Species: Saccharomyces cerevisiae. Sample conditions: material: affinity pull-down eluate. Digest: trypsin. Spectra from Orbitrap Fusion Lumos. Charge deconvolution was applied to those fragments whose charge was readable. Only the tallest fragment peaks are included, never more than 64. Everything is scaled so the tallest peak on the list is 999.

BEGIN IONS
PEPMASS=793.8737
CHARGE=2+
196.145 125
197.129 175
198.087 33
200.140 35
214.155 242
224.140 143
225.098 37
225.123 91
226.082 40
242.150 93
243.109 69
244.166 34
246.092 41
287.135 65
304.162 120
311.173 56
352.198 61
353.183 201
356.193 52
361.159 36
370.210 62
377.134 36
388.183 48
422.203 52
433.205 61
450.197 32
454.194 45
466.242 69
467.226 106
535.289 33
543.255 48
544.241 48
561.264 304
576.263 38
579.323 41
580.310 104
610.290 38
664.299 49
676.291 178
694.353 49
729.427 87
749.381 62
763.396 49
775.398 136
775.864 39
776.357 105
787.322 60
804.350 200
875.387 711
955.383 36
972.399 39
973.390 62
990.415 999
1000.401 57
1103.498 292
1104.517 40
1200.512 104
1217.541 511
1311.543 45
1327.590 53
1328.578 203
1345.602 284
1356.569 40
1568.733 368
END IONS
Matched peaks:
mz,ion
304.162,y2
433.205,y3
561.264,y4
676.291,y5
804.350,y6
875.387,y7
990.415,y8
1103.498,y9
1217.541,y10
1345.602,y11
242.150,b2
370.210,b3
287.135,y2-NH3
543.255,y4-H2O
544.241,y4-NH3
787.322,y6-NH3
972.399,y8-H2O
973.390,y8-NH3
1200.512,y10-NH3
1327.590,y11-H2O
1328.578,y11-NH3
664.299,y11-H2O(2+)
224.140,b2-H2O
225.123,b2-NH3
352.198,b3-H2O
353.183,b3-NH3
466.242,b4-H2O
467.226,b4-NH3
579.323,b5-H2O
580.310,b5-NH3
694.353,b6-H2O
214.155,a2
243.109,internal QN
356.193,internal LQN
Call: QLQNLDAQDQEER, 99%
Mods: none; Molecular formula: C63H103N21O27; Calculated monoisotopic mass: 1585.7332 Da; Precursor mass error: -0.2 ppm; Matched intensity: 74%; Bonds covered: 10 of 12; Protein's organism: Saccharomyces cerevisiae